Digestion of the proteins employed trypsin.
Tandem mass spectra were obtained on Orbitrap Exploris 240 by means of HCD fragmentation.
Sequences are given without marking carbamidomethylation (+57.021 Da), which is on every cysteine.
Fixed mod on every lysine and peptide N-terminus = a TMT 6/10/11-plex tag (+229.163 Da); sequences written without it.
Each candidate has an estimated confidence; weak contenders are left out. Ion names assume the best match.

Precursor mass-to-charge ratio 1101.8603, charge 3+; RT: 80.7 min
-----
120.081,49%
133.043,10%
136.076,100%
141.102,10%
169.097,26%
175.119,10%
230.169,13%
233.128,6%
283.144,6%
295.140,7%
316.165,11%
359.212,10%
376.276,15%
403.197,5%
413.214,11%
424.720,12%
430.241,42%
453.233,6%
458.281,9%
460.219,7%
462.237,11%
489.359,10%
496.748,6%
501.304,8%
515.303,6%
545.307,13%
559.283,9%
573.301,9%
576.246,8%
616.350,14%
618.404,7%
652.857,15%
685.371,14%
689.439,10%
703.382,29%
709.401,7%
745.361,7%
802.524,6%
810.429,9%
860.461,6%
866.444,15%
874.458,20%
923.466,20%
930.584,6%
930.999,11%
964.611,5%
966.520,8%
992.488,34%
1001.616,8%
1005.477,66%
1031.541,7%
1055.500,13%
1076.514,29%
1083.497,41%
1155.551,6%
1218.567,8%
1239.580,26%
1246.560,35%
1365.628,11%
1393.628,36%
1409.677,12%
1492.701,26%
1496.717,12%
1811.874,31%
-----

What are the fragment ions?
175.12 [y(1)] | 430.24 [y(4)] | 559.28 [y(5)] | 745.36 [y(6)] | 1005.48 [y(8)] | 1076.51 [y(9)] | 1239.58 [y(10)] | 1409.68 [y(12)] | 1496.72 [y(13)] | 1811.87 [y(16)] | 359.21 [b(1)] | 458.28 [b(2)] | 515.30 [b(3)] | 616.35 [b(4)] | 703.38 [b(5)] | 866.44 [b(6)] | 923.47 [b(7)] | 1083.50 [b(8)] | 1246.56 [b(9)] | 1393.63 [b(10)] | 1492.70 [b(11)] | 316.17 [y(3)-NH3] | 413.21 [y(4)-NH3] | 685.37 [b(5)-H2O] | 1055.50 [a(8)] | 1218.57 [a(9)] | 1365.63 [a(10)] | 141.10 [internal-PA-CO] | 169.10 [internal-PA] | 403.20 [internal-PAFS] | 460.22 [internal-PAFSG] | 573.30 [internal-PAFSGL] | 576.25 [internal-PYWE] | 120.08 [Imm-F] | 133.04 [Imm-C(cam)] | 136.08 [Imm-Y] | 230.17 [intact tag]

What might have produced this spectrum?
EVGTSYGCYFVPAFSGLYAPYWEPSAR
Estimated probability: 0.99